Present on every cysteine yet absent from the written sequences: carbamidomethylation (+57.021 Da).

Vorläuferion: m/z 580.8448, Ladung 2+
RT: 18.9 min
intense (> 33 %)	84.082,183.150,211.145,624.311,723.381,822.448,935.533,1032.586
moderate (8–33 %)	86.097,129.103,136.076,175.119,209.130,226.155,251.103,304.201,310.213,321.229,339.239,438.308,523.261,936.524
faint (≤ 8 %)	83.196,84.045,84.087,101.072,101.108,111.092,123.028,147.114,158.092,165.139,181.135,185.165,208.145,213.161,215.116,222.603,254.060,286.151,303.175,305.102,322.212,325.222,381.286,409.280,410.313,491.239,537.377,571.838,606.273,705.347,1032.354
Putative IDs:
1) KPLVVTGYAGR	confident
PTMs: none
Molecular formula: C53H89N15O14
Monoisotopic mass: 1159.6713 Da
Intensity explained: 85%
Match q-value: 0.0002
Order taken from the database: G7-Y8, A9-G10
Peak labels: 84.082: K-NH3 immonium, 723.381: y7, 822.448: y8, 1032.586: y10, 624.311: y6, 211.145: PL internal, 935.533: y9, 183.150: PL-CO internal, 321.229: b3-H2O, 310.213: PLV internal, 226.155: b2, 523.261: y5, 438.308: b4, 86.097: L/I immonium, 339.239: b3, 209.130: b2-NH3, 136.076: Y immonium, 175.119: y1, 101.108: a1, 185.165: LV-CO internal, 409.280: PLVV internal, 286.151: y3-NH3, 537.377: b5, 208.145: b2-H2O, 213.161: LV internal, 215.116: y2-NH3, 158.092: y1-NH3, 322.212: b3-NH3, 410.313: a4, 571.838: prec-H2O++, 303.175: y3

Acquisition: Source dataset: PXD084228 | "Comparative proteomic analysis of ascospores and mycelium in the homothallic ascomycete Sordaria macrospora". Source organism: Sordaria macrospora. Recorded for this sample: genotype: wild type; medium: SWG medium. Proteins were digested with trypsin. Which instrument and fragmentation? Q Exactive HF and HCD.